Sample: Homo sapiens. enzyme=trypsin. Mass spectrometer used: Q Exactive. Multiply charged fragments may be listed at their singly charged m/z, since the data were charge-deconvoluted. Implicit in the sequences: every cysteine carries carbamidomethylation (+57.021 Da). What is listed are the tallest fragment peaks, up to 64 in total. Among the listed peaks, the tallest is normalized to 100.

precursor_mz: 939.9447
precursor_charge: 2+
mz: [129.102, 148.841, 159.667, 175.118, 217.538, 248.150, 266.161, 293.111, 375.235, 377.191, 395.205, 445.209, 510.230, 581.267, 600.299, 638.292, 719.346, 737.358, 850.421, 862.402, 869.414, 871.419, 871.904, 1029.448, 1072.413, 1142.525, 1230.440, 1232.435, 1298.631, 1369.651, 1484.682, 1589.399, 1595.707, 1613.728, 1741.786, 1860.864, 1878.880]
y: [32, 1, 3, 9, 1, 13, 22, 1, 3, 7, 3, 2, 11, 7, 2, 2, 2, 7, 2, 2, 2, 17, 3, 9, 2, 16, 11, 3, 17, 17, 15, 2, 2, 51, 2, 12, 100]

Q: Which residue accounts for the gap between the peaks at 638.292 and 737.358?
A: Subtraction gives 99.066, which matches the residue mass of valine (V) (99.068).

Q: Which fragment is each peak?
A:
1878.880 → precursor
1613.728 → y14
266.161 → b2
1369.651 → y12
1298.631 → y11
871.419 → y15++
1142.525 → y9
1484.682 → y13
248.150 → b2-H2O
510.230 → b4
175.118 → y1
1029.448 → y8
377.191 → b3-H2O
581.267 → b5
737.358 → b7
395.205 → b3
375.235 → y3
869.414 → y7
1595.707 → y14-H2O
719.346 → b7-H2O
638.292 → b6
862.402 → y15-H2O++

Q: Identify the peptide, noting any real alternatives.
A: HKEDAGVICSEFMSLR
Match probability: 99%

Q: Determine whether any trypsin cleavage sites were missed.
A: n = 1; after K2.

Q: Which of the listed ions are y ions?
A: y1, y3, y7, y8, y9, y11, y12, y13, y14 and y15.

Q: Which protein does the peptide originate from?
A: Scavenger receptor cysteine-rich type 1 protein M130 (CD163, Q86VB7), residues 810 to 825.